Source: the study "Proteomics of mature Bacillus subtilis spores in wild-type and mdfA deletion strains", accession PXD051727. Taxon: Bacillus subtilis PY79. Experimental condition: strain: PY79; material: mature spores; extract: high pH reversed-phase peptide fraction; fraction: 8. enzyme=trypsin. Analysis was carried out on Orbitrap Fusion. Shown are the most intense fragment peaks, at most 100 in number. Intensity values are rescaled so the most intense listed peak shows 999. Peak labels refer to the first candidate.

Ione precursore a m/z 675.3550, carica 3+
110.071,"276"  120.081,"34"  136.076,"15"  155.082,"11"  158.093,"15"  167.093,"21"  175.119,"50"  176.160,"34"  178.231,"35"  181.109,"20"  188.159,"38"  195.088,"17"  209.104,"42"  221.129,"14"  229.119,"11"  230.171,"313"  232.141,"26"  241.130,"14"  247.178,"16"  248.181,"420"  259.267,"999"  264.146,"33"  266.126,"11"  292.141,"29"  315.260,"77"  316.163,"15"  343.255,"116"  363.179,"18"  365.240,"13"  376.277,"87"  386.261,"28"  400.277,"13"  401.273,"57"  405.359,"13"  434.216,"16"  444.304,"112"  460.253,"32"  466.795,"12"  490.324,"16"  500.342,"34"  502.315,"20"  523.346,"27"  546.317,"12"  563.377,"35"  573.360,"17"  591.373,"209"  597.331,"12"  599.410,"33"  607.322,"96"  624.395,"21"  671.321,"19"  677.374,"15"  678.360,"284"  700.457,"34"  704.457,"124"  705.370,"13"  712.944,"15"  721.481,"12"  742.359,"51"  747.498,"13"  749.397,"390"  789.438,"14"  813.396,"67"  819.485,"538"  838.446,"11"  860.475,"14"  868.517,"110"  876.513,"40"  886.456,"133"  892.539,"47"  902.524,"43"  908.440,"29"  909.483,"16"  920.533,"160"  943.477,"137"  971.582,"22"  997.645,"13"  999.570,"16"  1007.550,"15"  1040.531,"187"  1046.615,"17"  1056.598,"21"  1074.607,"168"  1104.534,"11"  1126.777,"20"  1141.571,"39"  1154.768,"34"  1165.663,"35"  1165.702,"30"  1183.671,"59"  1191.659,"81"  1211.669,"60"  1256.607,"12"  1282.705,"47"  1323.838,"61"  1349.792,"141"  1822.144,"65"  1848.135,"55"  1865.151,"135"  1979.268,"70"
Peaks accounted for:
110.071  imm(H)
120.081  imm(F)
158.093  y1-NH3+
175.119  y1+
230.171  cleaved tag
266.126  int. GHA
292.141  int. PGH
315.260  a1+
343.255  b1+
363.179  int. PGHA
434.216  int. PGHAA
444.304  b2+
460.253  y4-CH4SO+
563.377  a3+
573.360  b3-H2O+
591.373  b3+
597.331  b9-H2O++
607.322  y5-CH4SO+
671.321  y5+
677.374  b11++
678.360  y6-CH4SO+
704.457  b4+
742.359  y6+
749.397  y7-CH4SO+
813.396  y7+
819.485  b5+
886.456  y8-CH4SO+
892.539  a6+
902.524  b6-H2O+
920.533  b6+
943.477  y9-CH4SO+
999.570  b7-H2O+
1040.531  y10-CH4SO+
1046.615  a8+
1056.598  b8-H2O+
1074.607  b8+
1104.534  y10+
1183.671  a9+
1211.669  b9+
1256.607  y12-CH4SO+
1282.705  b10+
Possible peptides: {"[TMT6plex]-ITFLDTPGHAAFTTM[Oxidation]R": "99%"}
Mods: a TMT 6/10/11-plex tag on the N-terminus and oxidation on M15
Molecular formula: C88[13C]4H143N22[15N]O26S
Mass error: +1.6 ppm
Share of listed intensity explained: 55%
Bonds covered: 11 of 15
Organism: Bacillus subtilis
Observed mass: 2023.043 Da